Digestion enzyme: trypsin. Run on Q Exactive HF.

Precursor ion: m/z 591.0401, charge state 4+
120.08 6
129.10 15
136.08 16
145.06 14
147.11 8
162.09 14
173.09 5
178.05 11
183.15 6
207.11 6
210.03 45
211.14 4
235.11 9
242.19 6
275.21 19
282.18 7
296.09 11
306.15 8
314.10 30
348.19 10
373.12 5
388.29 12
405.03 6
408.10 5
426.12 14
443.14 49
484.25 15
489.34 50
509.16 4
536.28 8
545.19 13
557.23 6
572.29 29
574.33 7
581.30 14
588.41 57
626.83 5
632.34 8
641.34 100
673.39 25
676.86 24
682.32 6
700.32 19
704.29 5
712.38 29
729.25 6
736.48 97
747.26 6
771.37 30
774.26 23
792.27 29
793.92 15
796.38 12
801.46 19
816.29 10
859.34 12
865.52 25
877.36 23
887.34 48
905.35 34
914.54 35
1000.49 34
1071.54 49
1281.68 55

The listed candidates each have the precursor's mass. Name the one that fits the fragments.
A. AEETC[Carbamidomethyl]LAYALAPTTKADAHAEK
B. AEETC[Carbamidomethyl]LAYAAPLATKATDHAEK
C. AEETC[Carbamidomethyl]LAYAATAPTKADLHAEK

B

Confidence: 99%
Fragment ions:
m/z 129.10: y1-H2O+
m/z 136.08: imm(Y)
m/z 147.11: y1+
m/z 162.09: y4+++
m/z 173.09: a2+
m/z 282.18: internal-APL
m/z 306.15: internal-AYA
m/z 348.19: internal-LAY
m/z 484.25: y4+
m/z 536.28: y10++
m/z 632.34: y12-H2O++
m/z 641.34: y12++
m/z 676.86: y13++
m/z 682.32: y6-H2O+
m/z 700.32: y6+
m/z 704.29: b6+
m/z 712.38: y14++
m/z 771.37: y7+
m/z 793.92: y15++
m/z 1000.49: y9+
m/z 1071.54: y10+
m/z 1281.68: y12+